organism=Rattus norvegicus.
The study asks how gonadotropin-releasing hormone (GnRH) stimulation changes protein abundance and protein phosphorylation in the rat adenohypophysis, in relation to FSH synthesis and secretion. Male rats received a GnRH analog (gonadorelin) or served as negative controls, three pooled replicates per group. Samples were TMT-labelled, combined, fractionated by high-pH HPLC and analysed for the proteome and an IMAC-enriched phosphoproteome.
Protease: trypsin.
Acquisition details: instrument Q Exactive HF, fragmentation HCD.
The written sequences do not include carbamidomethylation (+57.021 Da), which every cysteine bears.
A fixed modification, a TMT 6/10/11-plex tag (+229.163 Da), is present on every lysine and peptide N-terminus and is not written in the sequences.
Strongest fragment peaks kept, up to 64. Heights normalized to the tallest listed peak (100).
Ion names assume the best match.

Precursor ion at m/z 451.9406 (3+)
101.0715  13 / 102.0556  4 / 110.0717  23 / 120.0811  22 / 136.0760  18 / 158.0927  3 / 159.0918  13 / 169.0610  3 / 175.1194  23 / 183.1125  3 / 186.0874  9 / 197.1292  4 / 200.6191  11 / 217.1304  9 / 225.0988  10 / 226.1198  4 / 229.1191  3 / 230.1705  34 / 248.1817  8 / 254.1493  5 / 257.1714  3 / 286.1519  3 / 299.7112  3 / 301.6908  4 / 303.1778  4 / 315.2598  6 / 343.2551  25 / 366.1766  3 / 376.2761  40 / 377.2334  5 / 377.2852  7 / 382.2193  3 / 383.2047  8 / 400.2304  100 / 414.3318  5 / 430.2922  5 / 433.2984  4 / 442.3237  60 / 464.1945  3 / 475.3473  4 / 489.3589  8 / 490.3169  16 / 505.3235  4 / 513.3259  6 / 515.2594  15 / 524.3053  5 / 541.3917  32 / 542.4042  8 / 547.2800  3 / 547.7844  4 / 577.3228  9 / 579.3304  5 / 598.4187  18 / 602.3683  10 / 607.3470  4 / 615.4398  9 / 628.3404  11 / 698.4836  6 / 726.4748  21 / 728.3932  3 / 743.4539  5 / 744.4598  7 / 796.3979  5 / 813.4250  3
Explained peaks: 175.1194 y1 +R | 303.1778 y2 +Q | 400.2304 y3 +P | 200.6191 y3^2 | 515.2594 y4 +D | 628.3404 y5 +L | 813.4250 y7 +GQ | 343.2551 b1 +L | 442.3237 b2 +V | 541.3917 b3 +V | 598.4187 b4 +G | 726.4748 b5 +Q | 158.0927 y1-17 | 286.1519 y2-17 | 382.2193 y3-18 | 383.2047 y3-17 | 796.3979 y7-17 | 315.2598 a1 | 414.3318 a2 | 186.0874 int. GQ | 226.1198 int. PQ | 229.1191 int. LD | 101.0715 Q immonium | 230.1705 intact tag
Match: LVVGQLDPQR, almost certain
Modifications: only the fixed ones; Calculated monoisotopic mass: 1352.7979 Da; Intensity explained: 57%; Backbone bonds with an ion: 9 of 9; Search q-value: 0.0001; From protein: Glutaminyl-peptide cyclotransferase-like protein (Qpctl, F7FB82); Taxon: Rattus norvegicus; Observed mass: 1352.800 Da